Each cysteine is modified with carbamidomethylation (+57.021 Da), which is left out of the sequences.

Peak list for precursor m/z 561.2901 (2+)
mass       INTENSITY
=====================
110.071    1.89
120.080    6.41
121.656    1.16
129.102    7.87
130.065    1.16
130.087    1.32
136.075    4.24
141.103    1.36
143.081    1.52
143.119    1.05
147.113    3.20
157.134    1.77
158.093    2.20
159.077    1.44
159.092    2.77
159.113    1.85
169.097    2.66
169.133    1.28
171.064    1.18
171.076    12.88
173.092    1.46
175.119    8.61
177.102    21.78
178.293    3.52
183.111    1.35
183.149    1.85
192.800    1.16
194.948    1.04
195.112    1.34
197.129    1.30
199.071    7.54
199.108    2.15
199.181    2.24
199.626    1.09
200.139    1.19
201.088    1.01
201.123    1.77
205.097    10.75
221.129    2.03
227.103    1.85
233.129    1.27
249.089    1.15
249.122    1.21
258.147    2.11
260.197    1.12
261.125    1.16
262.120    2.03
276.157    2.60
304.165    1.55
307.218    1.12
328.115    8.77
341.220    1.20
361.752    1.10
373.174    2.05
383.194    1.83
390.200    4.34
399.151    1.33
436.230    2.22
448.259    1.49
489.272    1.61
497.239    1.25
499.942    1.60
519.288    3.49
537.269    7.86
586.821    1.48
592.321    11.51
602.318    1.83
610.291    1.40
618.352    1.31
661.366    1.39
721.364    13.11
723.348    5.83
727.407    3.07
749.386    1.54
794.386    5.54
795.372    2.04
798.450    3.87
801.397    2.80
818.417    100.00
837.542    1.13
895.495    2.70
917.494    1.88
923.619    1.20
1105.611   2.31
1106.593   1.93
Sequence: GFVPEK[+27.9949]NFR
Confidence: probable
PTMs: formylation on K6
Formula: C52H76N14O14
Calculated monoisotopic mass: 1120.5665 Da
Backbone bonds with an ion: 6 of 8
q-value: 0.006
Measured neutral mass: 1120.566 Da
Residues the ladder does not order: G1-F2, N7-F8
Fragment annotation:
mz,ion
175.119,y1 +R
436.230,y3 +NF
592.321,y4 +K[+27.9949]
721.364,y5 +E
818.417,y6 +P
917.494,y7 +V
205.097,b2 +GF
304.165,b3 +V
158.093,y1-17
801.397,y6-17
177.102,a2
169.133,internal VP-28
197.129,internal VP
199.108,internal PE-28
227.103,internal PE
262.120,internal NF
383.194,internal PEK[+27.9949]
497.239,internal PEK[+27.9949]N
120.080,imm F

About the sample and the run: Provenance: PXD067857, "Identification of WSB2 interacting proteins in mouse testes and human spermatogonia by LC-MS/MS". Species listed for the study: Homo sapiens and Mus musculus. Sample details: material: testis lysate; treatment: control IgG pull-down. Peptides were produced with trypsin as the protease. The instrument was Orbitrap Fusion Lumos. Fragment peaks have been charge-reduced to 1+ wherever their charge could be determined.